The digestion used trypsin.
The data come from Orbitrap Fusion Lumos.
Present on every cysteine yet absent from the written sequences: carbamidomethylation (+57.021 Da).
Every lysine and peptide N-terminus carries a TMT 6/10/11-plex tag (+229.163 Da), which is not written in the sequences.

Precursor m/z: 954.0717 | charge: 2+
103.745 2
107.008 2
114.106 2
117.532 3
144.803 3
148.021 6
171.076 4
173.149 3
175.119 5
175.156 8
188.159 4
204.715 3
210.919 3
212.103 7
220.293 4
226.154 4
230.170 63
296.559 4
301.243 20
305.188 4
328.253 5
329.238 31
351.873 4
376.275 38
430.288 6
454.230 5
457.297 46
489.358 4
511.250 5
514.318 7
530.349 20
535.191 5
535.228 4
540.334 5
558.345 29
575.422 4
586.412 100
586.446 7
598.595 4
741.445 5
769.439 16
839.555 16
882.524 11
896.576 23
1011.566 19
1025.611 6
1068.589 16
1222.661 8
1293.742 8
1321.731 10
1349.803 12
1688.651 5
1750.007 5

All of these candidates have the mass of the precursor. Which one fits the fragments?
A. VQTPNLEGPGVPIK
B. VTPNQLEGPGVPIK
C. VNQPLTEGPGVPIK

Answer A: VQTPNLEGPGVPIK. The number of matched b and y ions is 16 for A, 14 for B and 12 for C.

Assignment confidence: firm, 99%
What each peak is:
mz,ion
376.28,y1 +K
489.36,y2 +I
586.41,y3 +P
839.56,y6 +PGV
896.58,y7 +G
1025.61,y8 +E
1349.80,y11 +PNL
329.24,b1 +V
457.30,b2 +Q
558.35,b3 +T
769.44,b5 +PN
882.52,b6 +L
1011.57,b7 +E
1068.59,b8 +G
1222.66,b10 +PG
1321.73,b11 +V
540.33,b3-H2O
301.24,a1
530.35,a3
741.45,a5
1293.74,a11
212.10,internal-PN
454.23,internal-PNLE
511.25,internal-PNLEG
230.17,tag ion